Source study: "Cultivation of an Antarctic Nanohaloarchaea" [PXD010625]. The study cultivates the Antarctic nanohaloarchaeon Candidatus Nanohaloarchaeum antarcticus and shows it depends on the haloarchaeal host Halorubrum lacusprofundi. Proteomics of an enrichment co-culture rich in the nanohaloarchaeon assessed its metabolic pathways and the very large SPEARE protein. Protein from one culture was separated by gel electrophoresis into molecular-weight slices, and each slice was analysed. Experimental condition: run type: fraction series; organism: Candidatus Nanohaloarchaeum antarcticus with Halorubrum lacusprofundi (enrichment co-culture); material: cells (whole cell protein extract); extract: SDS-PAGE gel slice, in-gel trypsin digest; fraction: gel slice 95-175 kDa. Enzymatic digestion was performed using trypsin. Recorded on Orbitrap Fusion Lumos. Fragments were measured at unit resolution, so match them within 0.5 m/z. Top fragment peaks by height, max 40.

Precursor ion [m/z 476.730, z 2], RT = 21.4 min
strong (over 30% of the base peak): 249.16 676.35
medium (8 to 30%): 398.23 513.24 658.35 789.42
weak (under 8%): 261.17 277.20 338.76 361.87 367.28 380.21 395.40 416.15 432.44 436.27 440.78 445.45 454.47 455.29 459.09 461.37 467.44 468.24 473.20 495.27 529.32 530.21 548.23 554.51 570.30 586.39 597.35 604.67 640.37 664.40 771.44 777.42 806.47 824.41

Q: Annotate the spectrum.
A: 261.17: y3, 398.23: y4, 513.24: y5, 676.35: y6, 338.76: y6²⁺, 789.42: y7, 395.40: y7²⁺, 277.20: b2, 658.35: y6-H2O, 249.16: a2

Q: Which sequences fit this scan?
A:
  YIYDHGGK (secure)

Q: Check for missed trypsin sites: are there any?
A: Zero missed sites.

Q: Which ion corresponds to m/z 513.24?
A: m/z 513.24 = y5; the last 5 residues (DHGGK), charge 1+.